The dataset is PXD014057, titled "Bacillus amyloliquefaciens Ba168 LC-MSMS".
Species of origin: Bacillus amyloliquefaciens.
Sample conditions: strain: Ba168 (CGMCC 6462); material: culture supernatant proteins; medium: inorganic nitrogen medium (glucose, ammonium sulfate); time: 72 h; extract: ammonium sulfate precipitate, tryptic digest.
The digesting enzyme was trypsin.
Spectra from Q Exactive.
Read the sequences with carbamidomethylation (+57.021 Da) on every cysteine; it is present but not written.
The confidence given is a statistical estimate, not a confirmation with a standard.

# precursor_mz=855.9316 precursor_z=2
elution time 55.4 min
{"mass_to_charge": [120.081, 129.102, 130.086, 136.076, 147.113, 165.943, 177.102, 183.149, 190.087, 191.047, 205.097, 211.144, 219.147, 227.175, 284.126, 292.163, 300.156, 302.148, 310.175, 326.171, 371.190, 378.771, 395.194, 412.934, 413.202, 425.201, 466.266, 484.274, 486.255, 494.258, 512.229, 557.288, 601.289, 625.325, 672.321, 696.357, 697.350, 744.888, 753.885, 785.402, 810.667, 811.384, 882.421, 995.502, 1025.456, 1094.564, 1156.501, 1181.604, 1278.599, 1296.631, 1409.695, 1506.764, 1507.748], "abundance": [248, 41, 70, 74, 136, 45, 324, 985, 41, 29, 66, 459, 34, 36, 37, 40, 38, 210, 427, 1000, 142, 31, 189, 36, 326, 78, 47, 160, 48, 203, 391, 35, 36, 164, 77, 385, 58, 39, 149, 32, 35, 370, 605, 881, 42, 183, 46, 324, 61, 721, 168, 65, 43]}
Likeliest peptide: GFPIDSVLADAISDYK
Match confidence: almost certain
Modified residues: none
Elemental formula: C78H119N17O26
Theoretical neutral mass: 1709.8512 Da
Intensity explained: 87%
Backbone bonds with an ion: 14 of 15
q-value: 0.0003
Observed mass: 1709.849 Da
Peaks accounted for: int PID (326.171); int PI-CO (183.149); y9 (995.502); y12 (1296.631); y8 (882.421); int PI (211.144); y2 (310.175); y4 (512.229); y6 (696.357); y7 (811.384); int PIDS (413.202); a2 (177.102); y11 (1181.604); imm. F (120.081); b3 (302.148); y10 (1094.564); y13 (1409.695); y5 (625.325); y14^2 (753.885); int LADA (371.190); y1 (147.113); y3 (425.201); imm. Y (136.076); y1-NH3 (130.086); b2 (205.097); y14 (1506.764); y12-H2O (1278.599); y1-H2O (129.102); y2-H2O (292.163); y14-H2O^2 (744.888); int LAD (300.156)